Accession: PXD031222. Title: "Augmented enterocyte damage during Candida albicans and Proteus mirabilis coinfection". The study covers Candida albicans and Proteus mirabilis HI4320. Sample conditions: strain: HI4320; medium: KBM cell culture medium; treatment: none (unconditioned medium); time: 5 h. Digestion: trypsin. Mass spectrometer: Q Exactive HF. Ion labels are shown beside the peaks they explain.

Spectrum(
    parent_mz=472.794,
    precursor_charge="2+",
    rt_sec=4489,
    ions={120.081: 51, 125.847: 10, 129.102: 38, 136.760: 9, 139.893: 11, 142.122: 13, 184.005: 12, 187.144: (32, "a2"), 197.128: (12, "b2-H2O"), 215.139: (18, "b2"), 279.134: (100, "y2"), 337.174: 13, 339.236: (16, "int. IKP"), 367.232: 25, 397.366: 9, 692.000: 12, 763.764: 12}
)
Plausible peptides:
1) LTIKPLPY (confidence 0.40)
2) something unlisted (confidence 0.60)
Observed mass: 943.573 Da